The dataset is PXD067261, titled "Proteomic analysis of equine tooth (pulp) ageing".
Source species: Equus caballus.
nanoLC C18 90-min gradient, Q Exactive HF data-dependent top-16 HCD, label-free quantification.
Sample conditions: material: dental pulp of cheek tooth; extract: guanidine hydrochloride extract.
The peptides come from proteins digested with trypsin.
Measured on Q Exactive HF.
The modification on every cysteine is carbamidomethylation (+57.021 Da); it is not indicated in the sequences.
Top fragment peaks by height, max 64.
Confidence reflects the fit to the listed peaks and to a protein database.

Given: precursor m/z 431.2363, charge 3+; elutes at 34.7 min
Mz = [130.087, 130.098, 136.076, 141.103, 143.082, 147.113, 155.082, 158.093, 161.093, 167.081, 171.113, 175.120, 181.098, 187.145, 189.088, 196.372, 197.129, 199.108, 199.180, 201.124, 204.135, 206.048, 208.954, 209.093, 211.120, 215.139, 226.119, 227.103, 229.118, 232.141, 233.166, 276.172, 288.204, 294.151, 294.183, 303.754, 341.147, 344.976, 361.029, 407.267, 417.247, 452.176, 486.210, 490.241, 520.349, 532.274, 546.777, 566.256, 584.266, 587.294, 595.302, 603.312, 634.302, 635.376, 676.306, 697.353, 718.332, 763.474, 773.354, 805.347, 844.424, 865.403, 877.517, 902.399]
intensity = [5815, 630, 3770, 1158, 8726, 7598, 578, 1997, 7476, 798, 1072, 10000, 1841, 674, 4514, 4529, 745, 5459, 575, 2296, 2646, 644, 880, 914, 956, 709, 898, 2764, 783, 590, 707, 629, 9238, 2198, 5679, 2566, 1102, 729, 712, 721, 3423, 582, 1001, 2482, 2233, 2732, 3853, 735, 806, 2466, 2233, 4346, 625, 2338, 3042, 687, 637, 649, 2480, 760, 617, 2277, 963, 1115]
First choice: STPENKDLLFK
Reliability: 0.99
Formula: C58H94N14O19
Calculated mass: 1290.6820 Da
Precursor mass error: +3.9 ppm
Backbone bonds with an ion: 8 of 10
Protein: Lactotransferrin (LTF, O77811)
Protein's organism: Equus caballus
Residues whose order the peaks leave open: S1-T2, P3-E4
Peak identities: y1 at 147.11 | a2 at 161.09 | y1-NH3 at 130.09 | y2 at 294.18 | b2 at 189.09 | y3^2 at 204.14 | y5 at 635.38 | y4 at 520.35 | internal-PEN at 341.15 | y7 at 877.52 | internal-PENKD at 584.27 | y3 at 407.27 | internal-PENKDL at 697.35 | y6 at 763.47 | y2-H2O at 276.17
Further peaks fit a co-eluting peptide: TPARFDADELR (3+), giving y1 at 175.12 | b2 at 199.11 | y2 at 288.20 | y3 at 417.25 | y4 at 532.27 | y5 at 603.31 | y7 at 865.40